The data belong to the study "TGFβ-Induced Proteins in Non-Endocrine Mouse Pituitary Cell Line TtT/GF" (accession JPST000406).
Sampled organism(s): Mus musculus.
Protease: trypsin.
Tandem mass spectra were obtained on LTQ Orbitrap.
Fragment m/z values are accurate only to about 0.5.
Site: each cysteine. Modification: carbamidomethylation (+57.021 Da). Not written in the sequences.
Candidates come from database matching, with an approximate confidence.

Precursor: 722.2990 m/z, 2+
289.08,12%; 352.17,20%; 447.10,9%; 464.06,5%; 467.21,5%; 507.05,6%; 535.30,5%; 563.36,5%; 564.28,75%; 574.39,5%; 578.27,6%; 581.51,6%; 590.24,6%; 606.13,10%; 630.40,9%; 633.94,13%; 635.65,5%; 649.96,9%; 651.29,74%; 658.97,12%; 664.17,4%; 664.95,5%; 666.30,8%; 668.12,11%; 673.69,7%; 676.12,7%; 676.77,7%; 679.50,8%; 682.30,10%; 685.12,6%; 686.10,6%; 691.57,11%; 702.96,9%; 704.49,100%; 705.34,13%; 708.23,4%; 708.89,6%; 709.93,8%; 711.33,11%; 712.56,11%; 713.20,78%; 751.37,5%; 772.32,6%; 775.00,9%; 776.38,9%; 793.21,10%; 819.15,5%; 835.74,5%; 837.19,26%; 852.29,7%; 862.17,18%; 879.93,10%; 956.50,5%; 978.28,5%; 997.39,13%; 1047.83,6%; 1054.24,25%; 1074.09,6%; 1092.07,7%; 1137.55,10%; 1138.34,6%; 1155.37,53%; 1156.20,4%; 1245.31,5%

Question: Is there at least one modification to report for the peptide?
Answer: Yes. Modification list: a heavy SILAC label on R12.

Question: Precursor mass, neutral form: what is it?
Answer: It comes to 1442.583 Da, via (m/z − 1.00728) × 2.

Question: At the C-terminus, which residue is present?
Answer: Arginine, symbol R.

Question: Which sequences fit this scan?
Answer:
1. CQTGCWSPDGNR(+6), probability 99%

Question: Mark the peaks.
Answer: 713.20 = precursor-18^2+, 564.28 = y5, 651.29 = y6, 1155.37 = y10, 352.17 = y3, 862.17 = b7-18, 997.39 = y8, 289.08 = b2, 793.21 = b6, 447.10 = b4, 852.29 = a7, 590.24 = b5-17, 578.27 = y10^2+, 467.21 = y4, 1245.31 = b11-18, 1156.20 = y10 M+1

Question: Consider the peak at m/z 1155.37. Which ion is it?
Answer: m/z 1155.37 corresponds to y10, i.e. the last 10 residues (TGCWSPDGNR), charge 1+.

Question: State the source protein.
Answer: Aladin (Aaas, P58742), residues 331 to 342.